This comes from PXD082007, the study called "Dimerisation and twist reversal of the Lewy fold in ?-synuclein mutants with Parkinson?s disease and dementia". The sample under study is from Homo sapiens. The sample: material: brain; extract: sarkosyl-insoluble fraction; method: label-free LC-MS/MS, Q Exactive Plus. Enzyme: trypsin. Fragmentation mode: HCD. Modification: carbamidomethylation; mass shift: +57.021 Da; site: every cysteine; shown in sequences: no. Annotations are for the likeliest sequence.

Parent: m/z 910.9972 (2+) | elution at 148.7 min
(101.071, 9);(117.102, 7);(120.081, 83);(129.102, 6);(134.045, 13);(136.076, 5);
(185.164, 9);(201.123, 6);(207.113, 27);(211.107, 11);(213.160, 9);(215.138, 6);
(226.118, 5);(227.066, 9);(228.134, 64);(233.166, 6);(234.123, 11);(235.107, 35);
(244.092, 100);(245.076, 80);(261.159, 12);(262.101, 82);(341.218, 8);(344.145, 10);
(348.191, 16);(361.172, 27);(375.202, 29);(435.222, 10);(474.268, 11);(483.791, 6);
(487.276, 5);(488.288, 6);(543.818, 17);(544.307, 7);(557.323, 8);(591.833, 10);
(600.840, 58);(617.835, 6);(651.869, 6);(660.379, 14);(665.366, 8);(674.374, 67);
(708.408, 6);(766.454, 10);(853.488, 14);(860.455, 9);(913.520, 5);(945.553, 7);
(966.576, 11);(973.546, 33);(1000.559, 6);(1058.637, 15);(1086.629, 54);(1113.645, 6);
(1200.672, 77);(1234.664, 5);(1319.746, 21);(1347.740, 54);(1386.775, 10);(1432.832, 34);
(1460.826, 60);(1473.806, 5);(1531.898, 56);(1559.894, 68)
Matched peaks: y1 at 134.045, y2 at 262.101, y3 at 361.172, y12 at 1386.775, y13 at 1473.806, b2 at 235.107, b3 at 348.191, b4 at 435.222, b8 at 860.455, b9 at 973.546, b9(2+) at 487.276, b10 at 1086.629, b10(2+) at 543.818, b11 at 1200.672, b11(2+) at 600.840, b12 at 1347.740, b12(2+) at 674.374, b13 at 1460.826, b14 at 1559.894, y2-H2O at 244.092, y2-NH3 at 245.076, y3-NH3 at 344.145, b11-H2O(2+) at 591.833, b12-H2O(2+) at 665.366, a2 at 207.113, a9 at 945.553, a10 at 1058.637, a12 at 1319.746, a13 at 1432.832, a14 at 1531.898, int(LV-CO) at 185.164, int(LS) at 201.123, int(LV) at 213.160, int(IN) at 228.134, int(FL-CO) at 233.166, int(FL) at 261.159, int(LIN) at 341.218, int(INF) at 375.202, int(NFLV) at 474.268, int(LINF) at 488.288, Imm-Q at 101.071, Imm-F at 120.081
Top hit: SFLSPRTALINFLVQD
How sure: confident, 99%
Not ruled out: none close
Modified residues: none
Explained intensity: 88%
Bonds covered: 11 of 15
Protein: Leucine--tRNA ligase, mitochondrial (LARS2, Q15031)
Precursor neutral mass: 1819.980 Da